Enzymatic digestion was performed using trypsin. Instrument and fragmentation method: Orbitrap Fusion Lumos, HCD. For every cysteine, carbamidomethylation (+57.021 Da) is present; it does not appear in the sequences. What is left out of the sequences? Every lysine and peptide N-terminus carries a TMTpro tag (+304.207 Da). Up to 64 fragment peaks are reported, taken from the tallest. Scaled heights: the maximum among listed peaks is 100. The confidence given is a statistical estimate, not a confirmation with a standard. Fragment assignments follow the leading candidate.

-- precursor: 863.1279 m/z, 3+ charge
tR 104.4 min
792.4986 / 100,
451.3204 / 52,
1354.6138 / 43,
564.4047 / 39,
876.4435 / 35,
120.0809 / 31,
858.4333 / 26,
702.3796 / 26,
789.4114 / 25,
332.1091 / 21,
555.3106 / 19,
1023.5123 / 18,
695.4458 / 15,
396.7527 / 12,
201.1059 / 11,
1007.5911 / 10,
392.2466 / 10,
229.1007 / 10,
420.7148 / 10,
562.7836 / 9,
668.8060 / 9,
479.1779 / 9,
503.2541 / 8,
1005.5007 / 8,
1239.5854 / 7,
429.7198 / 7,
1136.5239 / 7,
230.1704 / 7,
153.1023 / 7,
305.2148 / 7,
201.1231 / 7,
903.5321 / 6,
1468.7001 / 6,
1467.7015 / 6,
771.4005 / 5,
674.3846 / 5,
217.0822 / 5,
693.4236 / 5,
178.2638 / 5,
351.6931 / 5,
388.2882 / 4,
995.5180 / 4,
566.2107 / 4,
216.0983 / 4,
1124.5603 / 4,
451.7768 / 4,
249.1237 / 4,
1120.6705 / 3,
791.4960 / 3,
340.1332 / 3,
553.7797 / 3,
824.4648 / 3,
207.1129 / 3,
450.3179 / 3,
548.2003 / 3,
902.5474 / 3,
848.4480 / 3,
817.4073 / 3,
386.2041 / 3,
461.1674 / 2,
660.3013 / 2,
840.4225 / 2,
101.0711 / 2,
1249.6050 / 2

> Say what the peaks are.
y1 451.3204; y2 564.4047; y3 695.4458; y4 792.4986; y4(2+) 396.7527; y6 1007.5911; y7 1120.6705; b1 392.2466; b2 555.3106; b3 702.3796; b4 789.4114; b5 876.4435; b6 1023.5123; b7 1124.5603; b8 1239.5854; b9 1354.6138; b10 1467.7015; y5-17 903.5321; b4-18 771.4005; b5-18 858.4333; b6-18 1005.5007; a3 674.3846; a5 848.4480; a6 995.5180; PM-28 internal 201.1059; IS internal 201.1231; SQ internal 216.0983; TD internal 217.0822; PM internal 229.1007; FT internal 249.1237; TDD internal 332.1091; FTDD internal 479.1779; imm(Q) 101.0711; imm(F) 120.0809; intact tag 305.2148; b10 isotope 1468.7001

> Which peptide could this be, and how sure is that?
1. SYFSSFTDDIISQPMLK - 99%
Probably mixed in: YFDSFGDLSSASAIMGNAK, charge 3, m/z 863.78; its peaks: y4 693.4236; b4 817.4073; y5 824.4648; b7 1136.5239; b8 1249.6050